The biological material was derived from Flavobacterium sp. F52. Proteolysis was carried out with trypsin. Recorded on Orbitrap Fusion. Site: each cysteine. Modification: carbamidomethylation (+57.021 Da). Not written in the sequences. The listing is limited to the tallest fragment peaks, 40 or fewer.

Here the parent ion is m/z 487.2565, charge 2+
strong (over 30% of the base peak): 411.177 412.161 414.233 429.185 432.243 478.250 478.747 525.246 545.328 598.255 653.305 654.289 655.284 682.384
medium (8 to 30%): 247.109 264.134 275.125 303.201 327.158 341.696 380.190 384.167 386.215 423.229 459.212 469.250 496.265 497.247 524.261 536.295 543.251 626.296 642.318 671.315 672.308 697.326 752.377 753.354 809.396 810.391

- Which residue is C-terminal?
  Lysine [K].

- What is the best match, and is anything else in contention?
  1) QYHIEVGK: firm

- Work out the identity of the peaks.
  264.134 = a2 | 303.201 = y3 | 327.158 = b5-H2O++ | 341.696 = y6++ | 380.190 = int HIE | 411.177 = b3-H2O | 412.161 = b3-NH3 | 414.233 = y4-H2O | 423.229 = y7++ | 429.185 = b3 | 432.243 = y4 | 478.250 = prec-H2O++ | 478.747 = prec-NH3++ | 524.261 = b4-H2O | 525.246 = b4-NH3 | 543.251 = int YHIE | 545.328 = y5 | 653.305 = b5-H2O | 654.289 = b5-NH3 | 671.315 = b5 | 682.384 = y6 | 752.377 = b6-H2O | 753.354 = b6-NH3 | 809.396 = b7-H2O

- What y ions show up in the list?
  y3, y4, y5, y6 and y7.

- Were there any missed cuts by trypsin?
  There are none.